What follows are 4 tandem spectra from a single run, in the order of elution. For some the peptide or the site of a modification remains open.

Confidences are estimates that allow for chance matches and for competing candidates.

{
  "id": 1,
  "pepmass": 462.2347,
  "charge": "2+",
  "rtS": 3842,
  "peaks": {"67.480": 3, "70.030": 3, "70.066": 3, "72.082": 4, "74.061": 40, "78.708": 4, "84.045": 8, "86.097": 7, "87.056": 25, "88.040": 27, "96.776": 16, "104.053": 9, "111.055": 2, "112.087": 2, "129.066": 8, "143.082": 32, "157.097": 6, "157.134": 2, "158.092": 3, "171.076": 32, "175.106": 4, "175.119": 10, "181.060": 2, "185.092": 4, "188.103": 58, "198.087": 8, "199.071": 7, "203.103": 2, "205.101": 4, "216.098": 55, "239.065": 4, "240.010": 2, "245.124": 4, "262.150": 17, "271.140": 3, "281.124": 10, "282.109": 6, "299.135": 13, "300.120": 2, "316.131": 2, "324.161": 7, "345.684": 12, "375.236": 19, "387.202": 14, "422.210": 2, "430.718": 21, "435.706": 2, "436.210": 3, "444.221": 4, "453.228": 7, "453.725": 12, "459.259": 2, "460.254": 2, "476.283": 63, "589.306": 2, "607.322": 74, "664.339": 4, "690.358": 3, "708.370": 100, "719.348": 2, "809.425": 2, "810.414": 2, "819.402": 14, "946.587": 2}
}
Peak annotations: {"175.12": "y1 +R", "262.15": "y2 +S", "375.24": "y3 +L", "476.28": "y4 +T", "607.32": "y5 +M", "708.37": "y6 +T", "809.43": "y7 +T", "216.10": "b2 +NT", "158.09": "y1-NH3", "245.12": "y2-NH3", "459.26": "y4-NH3", "690.36": "y6-H2O", "345.68": "y6-H2O^2+", "198.09": "b2-H2O", "199.07": "b2-NH3", "299.14": "b3-H2O", "300.12": "b3-NH3", "87.06": "a1", "188.10": "a2", "453.23": "parent-H2O^2+", "453.73": "parent-NH3^2+", "175.11": "internal TT-CO", "185.09": "internal TT-H2O", "203.10": "internal TT", "74.06": "immonium T", "86.10": "immonium L/I", "104.05": "immonium M", "112.09": "immonium R-NH3"}
First choice: NTTMTLSR (prob. 0.99)
Molecular formula: C36H66N12O14S | Residues the ladder does not order: none

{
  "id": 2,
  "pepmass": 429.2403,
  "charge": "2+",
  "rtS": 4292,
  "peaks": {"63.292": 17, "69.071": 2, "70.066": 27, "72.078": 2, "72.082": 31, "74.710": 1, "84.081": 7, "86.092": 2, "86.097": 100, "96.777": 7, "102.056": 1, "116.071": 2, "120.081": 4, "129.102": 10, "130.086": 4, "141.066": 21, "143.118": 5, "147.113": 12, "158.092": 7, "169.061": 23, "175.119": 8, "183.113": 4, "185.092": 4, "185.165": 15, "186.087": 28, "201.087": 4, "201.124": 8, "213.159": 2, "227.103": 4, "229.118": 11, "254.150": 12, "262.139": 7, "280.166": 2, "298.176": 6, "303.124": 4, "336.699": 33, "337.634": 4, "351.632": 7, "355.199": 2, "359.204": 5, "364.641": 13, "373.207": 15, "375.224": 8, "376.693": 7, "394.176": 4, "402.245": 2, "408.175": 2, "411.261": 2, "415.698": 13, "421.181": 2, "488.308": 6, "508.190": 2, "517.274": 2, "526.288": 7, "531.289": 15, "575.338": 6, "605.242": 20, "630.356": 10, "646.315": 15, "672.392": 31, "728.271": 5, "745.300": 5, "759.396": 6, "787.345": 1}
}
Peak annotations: {"147.11": "y1 +K", "262.14": "y2 +D", "375.22": "y3 +L", "488.31": "y4 +L", "575.34": "y5 +S", "672.39": "y6 +P", "336.70": "y6^2+", "186.09": "b2 +AN", "129.10": "y1-H2O", "130.09": "y1-NH3", "169.06": "b2-NH3", "158.09": "a2", "183.11": "internal SL-H2O", "185.09": "internal PS", "201.12": "internal SL", "229.12": "internal LD", "280.17": "internal PSL-H2O", "298.18": "internal PSL", "411.26": "internal PSLL", "526.29": "internal PSLLD", "70.07": "immonium P", "84.08": "immonium K-NH3", "86.10": "immonium L/I"}
First choice: ANPSLLDK (prob. 0.95)
Molecular formula: C37H64N10O13 | Residues the ladder does not order: A1-N2

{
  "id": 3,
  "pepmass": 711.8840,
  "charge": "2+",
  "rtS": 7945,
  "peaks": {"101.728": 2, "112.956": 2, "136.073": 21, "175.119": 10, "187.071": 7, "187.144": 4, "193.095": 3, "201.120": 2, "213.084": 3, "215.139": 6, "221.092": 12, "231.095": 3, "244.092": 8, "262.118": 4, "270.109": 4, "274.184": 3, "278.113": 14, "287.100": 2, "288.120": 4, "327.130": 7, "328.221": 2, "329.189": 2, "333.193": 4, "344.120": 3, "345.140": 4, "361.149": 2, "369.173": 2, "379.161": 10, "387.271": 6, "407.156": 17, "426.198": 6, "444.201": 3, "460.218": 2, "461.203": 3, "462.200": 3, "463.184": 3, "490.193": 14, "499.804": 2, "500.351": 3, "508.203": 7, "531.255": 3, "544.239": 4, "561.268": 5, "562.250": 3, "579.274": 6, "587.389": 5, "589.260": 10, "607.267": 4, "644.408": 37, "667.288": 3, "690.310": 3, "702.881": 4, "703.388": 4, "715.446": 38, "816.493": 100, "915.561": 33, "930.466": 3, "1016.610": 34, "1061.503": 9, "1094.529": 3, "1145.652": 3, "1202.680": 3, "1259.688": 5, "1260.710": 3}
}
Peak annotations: {"175.12": "y1 +R", "816.49": "y8", "915.56": "y9 +V", "1016.61": "y10 +T", "1145.65": "y11 +E", "1202.68": "y12 +G", "1259.69": "y13 +G", "221.09": "b2 +YG", "278.11": "b3 +G", "407.16": "b4 +E", "508.20": "b5 +T", "607.27": "b6 +V", "499.80": "y10-H2O^2+", "490.19": "b5-H2O", "589.26": "b6-H2O", "193.10": "a2", "379.16": "a4", "579.27": "a6", "702.88": "parent-H2O^2+", "187.07": "internal GE", "244.09": "internal GGE", "270.11": "internal GET-H2O", "288.12": "internal GET", "345.14": "internal GGET", "136.07": "immonium Y", "703.39": "parent-H2O^2+ isotope"}
First choice: YGGETVSAGSILIR (prob. 0.98)
Molecular formula: C62H103N17O21 | Residues the ladder does not order: S7-I13

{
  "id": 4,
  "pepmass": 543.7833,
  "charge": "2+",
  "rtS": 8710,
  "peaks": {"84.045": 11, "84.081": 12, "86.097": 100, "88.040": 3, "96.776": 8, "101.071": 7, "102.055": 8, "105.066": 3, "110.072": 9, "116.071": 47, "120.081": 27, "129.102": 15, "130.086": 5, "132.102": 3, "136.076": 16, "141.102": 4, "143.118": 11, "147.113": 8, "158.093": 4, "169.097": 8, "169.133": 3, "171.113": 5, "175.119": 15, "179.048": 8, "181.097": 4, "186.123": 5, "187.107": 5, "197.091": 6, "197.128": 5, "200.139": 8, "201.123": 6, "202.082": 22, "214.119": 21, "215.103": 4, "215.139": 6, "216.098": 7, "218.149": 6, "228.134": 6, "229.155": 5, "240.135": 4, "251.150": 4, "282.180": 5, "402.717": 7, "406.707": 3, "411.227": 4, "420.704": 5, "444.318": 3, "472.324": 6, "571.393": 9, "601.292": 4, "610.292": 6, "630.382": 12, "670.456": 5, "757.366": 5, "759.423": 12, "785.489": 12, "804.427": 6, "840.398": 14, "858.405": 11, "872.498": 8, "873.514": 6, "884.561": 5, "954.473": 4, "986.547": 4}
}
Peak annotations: {"116.07": "y1 +P", "229.16": "y2 +L", "251.15": "b2 +HL", "610.29": "b6", "757.37": "b7 +F", "858.41": "b8 +T", "840.40": "b8-H2O", "420.70": "b8-H2O^2+", "954.47": "b9-NH3", "86.10": "immonium L/I", "110.07": "immonium H", "120.08": "immonium F"}
First choice: HLNTSGFTLP (prob. 0.70)

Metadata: The digestion used trypsin. Instrument = Q Exactive; fragmentation = HCD.